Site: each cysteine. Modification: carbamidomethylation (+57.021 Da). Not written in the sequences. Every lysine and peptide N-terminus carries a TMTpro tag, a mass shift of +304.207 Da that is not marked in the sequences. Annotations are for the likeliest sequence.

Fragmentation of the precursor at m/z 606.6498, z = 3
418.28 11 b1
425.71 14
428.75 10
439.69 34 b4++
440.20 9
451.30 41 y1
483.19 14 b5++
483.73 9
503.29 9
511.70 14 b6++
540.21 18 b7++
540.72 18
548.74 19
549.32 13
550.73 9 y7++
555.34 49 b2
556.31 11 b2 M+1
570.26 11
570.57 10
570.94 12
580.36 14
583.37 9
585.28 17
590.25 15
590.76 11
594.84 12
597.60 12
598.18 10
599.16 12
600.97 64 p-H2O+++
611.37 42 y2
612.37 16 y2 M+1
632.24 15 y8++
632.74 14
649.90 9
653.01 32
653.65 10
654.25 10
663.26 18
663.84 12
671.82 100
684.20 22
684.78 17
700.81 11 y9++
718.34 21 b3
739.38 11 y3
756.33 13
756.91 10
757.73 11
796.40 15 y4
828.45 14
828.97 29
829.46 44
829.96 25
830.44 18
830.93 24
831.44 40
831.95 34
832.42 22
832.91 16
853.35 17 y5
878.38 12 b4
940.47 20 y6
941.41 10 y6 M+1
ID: IHYCSGGQCK
P(correct): 99%
Close rivals: nothing close
PTMs: only the fixed ones; Elemental formula: C65[13C]14H126N18[15N]4O22S2; Error: +3.6 ppm; Precursor neutral mass: 1816.928 Da

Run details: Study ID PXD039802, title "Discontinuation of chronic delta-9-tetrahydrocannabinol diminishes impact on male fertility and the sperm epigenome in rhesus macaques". The biological source of the sample is Macaca mulatta. Experimental condition: run type: fraction series; material: seminal fluid; mixed conditions: pre-THC, moderate THC, heavy THC and post-discontinuation samples plus pooled reference. Enzyme used for proteolysis: trypsin. The peptides were measured on Orbitrap Fusion. Expect fragment mass errors of up to 0.5 m/z.